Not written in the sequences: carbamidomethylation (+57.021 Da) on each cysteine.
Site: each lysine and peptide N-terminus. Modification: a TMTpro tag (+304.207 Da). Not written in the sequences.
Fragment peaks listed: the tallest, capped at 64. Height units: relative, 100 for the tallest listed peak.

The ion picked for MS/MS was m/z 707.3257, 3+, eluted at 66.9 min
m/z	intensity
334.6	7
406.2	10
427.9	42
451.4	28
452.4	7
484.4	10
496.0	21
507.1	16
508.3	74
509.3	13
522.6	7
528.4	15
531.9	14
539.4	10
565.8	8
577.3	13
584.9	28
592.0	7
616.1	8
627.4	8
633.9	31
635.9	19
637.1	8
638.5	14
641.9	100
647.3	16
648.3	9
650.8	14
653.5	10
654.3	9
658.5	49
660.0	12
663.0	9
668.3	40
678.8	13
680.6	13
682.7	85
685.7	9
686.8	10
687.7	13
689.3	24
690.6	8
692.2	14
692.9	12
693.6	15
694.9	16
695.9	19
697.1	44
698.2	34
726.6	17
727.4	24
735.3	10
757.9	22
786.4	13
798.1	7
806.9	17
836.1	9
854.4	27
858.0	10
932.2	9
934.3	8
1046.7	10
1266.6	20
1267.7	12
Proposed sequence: TPS(ph)CCYLWCGK (0.80); alternatively T(ph)PSCCYLWCGK (0.10)
From protein: Villin-1 (Vil1, Q62468)
Position in protein: 550-560
Organism: Mus musculus
Ion assignments under the best match:
ion	m/z
y1	451.4
y2	508.3
y3	668.3
y3 2+	334.6
y4	854.4
y4 2+	427.9
y5 2+	484.4
y6 2+	565.8
y10 2+	858.0
b1	406.2
b5 2+	496.0
b6 2+	577.3
b7	1266.6
b7 2+	633.9
b9 2+	806.9
b6-H3PO4 2+	528.4
b7-H3PO4 2+	584.9
b9-H3PO4 2+	757.9
b10-H3PO4 2+	786.4
y1 isotope	452.4
y2 isotope	509.3
b7 isotope	1267.7

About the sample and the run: Origin (species): Mus musculus. The sample: strain: Collaborative Cross strains (mixed in multiplex); material: kidney; treatment: fasted 6 hours; extract: Fe-NTA phosphopeptide enrichment; multiplexed samples: male and female mice of 58 Collaborative Cross strains plus pooled reference. Cleavage enzyme: trypsin. These are CID spectra. Fragment masses are of low resolution, good to about 0.5 m/z.